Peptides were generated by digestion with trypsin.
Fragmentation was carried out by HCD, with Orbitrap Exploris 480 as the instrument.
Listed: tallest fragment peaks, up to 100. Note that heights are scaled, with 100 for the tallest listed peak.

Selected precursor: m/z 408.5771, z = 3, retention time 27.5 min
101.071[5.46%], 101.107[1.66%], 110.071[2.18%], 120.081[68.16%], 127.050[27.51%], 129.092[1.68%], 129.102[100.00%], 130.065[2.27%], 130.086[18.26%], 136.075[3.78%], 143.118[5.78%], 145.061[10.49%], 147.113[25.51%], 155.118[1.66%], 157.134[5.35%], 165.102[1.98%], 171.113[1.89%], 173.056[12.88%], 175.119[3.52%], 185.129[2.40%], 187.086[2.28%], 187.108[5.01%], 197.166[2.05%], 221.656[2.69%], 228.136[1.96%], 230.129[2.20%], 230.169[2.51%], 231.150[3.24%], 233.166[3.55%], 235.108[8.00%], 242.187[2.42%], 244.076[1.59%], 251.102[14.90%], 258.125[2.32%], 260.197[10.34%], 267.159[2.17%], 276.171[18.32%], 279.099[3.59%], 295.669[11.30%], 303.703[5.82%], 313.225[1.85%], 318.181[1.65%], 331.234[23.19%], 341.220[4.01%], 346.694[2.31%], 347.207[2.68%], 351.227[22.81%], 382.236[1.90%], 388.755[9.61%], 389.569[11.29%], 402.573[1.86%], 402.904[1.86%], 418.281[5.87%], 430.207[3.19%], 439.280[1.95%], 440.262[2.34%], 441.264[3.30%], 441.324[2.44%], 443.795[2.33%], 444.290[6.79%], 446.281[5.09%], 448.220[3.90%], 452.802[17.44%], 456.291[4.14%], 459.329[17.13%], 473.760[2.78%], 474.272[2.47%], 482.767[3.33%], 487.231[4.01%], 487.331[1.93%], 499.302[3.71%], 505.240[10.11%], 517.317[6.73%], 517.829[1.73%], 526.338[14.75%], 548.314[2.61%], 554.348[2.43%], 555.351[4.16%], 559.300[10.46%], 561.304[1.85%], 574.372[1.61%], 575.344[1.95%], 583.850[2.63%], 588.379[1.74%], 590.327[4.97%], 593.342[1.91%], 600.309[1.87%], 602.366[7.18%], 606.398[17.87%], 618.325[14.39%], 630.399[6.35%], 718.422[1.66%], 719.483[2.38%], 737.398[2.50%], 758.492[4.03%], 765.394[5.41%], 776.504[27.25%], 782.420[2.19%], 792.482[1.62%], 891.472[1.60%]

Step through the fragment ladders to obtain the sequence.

Converting the precursor at m/z 408.5771 (3+) to neutral mass gives 1222.709 Da.

y series, reading in from the C-terminus, initial value water plus a proton (19.018):
y1 147.113: +128.095 = K
y2 260.197: +113.084 = L/I
y3 331.234: +71.037 = A
y4 459.329: +128.095 = K
y5 606.398: +147.069 = F
y6 719.483: +113.085 = L/I
y7 776.504: +57.021 = G
Remainder from the last y ion to MH+: 447.21 = a stretch of undetermined residues

The b series goes from the N-terminus, and its starting value is a proton (1.007):
b2 173.056: +172.049 = a gap, perhaps D + G
b4 448.220: +275.164 = a gap, perhaps F + K
b5 505.240: +57.020 = G
b6 618.325: +113.085 = L/I
b7 765.394: +147.069 = F

From these steps alone: [172.049 Da][275.164 Da]GLFKALK. Mass does not tell L from I, so L stands for either.

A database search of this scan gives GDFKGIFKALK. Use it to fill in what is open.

The gap of 172.049 is GD, calculated 172.048.
The gap of 275.164 is FK, calculated 275.163.
Total: 1222.707 Da calculated, 1222.709 Da from the precursor.

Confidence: high, 99%
Peak labels: y(1)-H2O 129.102, imm F 120.081, y(7) 776.504, y(1) 147.113, y(3) 331.234, y(9)+++ 351.227, internal FK 276.171, y(1)-NH3 130.086, y(5) 606.398, y(8)++ 452.802, y(4) 459.329, y(9)++ 526.338, b(6) 618.325, b(2) 173.056, y(10)+++ 389.569, a(2) 145.061, y(2) 260.197, b(5) 505.240, y(7)++ 388.755, y(8)-NH3++ 444.290, y(5)++ 303.703, internal GI-CO 143.118, b(7) 765.394, internal AL-CO 157.134, a(6) 590.327, b(5)-H2O 487.231, b(4) 448.220, b(9)++ 482.767, b(4)-H2O 430.207, b(9)-H2O++ 473.760, y(4)-NH3++ 221.656, internal FKA 347.207, y(10)++ 583.850, y(4)++ 230.169, a(7) 737.398, y(2)-H2O 242.187, internal AL 185.129, y(6) 719.483, internal GI 171.113, b(6)-H2O 600.309, p-NH3+++ 402.904, p-H2O+++ 402.573, y(3)-H2O 313.225, y(9)-NH3++ 517.829, imm K 101.107, internal GIF 318.181